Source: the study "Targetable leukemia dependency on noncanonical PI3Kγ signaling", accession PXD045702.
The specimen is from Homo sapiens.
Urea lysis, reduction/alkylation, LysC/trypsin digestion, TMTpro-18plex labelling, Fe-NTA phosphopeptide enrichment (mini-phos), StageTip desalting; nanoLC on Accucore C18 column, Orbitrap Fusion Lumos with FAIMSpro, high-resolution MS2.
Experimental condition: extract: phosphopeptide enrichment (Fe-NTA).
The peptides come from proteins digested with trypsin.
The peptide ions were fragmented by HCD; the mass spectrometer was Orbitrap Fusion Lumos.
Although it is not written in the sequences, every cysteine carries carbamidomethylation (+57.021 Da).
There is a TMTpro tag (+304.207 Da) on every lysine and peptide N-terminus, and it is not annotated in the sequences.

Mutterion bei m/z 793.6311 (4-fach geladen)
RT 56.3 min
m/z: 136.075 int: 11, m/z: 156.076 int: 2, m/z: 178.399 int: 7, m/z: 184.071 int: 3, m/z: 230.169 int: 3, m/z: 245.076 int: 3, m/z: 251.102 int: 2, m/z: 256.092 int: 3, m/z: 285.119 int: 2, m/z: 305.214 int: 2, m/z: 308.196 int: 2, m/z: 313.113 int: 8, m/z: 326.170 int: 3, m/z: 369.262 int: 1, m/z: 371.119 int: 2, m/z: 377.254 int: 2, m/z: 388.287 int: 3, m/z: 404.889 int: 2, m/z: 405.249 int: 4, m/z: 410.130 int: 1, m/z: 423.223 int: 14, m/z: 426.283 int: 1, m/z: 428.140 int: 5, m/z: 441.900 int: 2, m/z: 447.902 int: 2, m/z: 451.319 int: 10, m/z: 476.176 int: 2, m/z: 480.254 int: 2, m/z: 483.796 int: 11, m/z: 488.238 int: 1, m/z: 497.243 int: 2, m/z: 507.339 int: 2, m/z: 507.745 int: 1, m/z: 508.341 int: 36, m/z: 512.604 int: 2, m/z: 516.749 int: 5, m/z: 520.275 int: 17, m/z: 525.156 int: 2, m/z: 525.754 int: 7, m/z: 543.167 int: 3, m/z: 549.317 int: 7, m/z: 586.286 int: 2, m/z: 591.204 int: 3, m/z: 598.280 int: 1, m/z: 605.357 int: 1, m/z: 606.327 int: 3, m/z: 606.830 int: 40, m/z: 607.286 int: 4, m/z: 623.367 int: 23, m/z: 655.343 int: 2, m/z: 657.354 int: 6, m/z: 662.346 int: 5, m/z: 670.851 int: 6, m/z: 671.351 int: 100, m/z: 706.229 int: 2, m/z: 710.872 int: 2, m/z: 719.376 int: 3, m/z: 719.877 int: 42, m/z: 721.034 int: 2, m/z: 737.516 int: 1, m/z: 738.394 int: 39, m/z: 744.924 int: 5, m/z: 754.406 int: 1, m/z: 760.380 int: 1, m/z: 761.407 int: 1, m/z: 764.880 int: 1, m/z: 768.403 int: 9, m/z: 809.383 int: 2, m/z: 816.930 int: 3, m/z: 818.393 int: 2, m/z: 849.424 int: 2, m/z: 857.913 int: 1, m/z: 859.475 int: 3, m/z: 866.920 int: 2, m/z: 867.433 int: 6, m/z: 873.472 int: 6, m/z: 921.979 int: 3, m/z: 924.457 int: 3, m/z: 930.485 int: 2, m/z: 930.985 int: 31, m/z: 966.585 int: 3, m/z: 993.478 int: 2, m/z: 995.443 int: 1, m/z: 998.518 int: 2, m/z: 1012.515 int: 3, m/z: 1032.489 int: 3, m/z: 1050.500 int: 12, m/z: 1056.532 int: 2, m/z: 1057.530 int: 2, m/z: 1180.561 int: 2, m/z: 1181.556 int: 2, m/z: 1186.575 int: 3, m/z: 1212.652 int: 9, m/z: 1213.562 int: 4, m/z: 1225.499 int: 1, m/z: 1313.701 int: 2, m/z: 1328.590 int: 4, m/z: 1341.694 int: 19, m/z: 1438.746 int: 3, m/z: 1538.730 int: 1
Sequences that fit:
1) KNDMDEPPPLDYGS(ph)GEDDGK	0.99
Chemical formula: C114[13C]21H211N26[15N]6O50PS | Cleavages seen: 18 of 19 | From protein: Chromodomain-helicase-DNA-binding protein 3 (CHD3, Q12873) | Protein positions: 584-603 | Taxon: Homo sapiens | Measured neutral mass: 3170.495 Da | Order not fixed by the main ion series: G13-S14
Ion assignments: 671.35 -> b6(2+) | 719.88 -> b7(2+) | 606.83 -> b5(2+) | 738.39 -> y4 | 508.34 -> y2 | 930.99 -> b11(2+) | 623.37 -> y3 | 1341.69 -> b6 | 520.28 -> PPPLD internal | 423.22 -> PPLD internal | 1050.50 -> y8-H3PO4 | 483.80 -> b3(2+) | 136.08 -> immonium Y | 451.32 -> y1 | 768.40 -> b8(2+) | 1212.65 -> b5 | 525.75 -> y8-H3PO4(2+) | 549.32 -> b4(2+) | 873.47 -> b10(2+) | 867.43 -> y5 | 662.35 -> b6-H2O(2+) | 405.25 -> PPPL internal | 1328.59 -> y10-H3PO4 | 1213.56 -> y9-H3PO4 | 607.29 -> y9-H3PO4(2+) | 1012.52 -> b12(2+) | 921.98 -> b11-H2O(2+) | 966.59 -> b3 | 924.46 -> y6 | 245.08 -> DE internal | 1438.75 -> b7 | 326.17 -> PLD internal | 816.93 -> b9(2+) | 710.87 -> b7-H2O(2+) | 1313.70 -> a6 | 305.21 -> tag ion | 818.39 -> y13-H3PO4(2+) | 849.42 -> y5-H2O | 993.48 -> y7-H3PO4 | 497.24 -> y7-H3PO4(2+) | 866.92 -> y14-H3PO4(2+) | 586.29 -> PPLDY internal | 308.20 -> PPL internal | 605.36 -> y3-H2O | 369.26 -> b1(2+) | 426.28 -> b2(2+) | 737.52 -> b1 | 1538.73 -> y12-H3PO4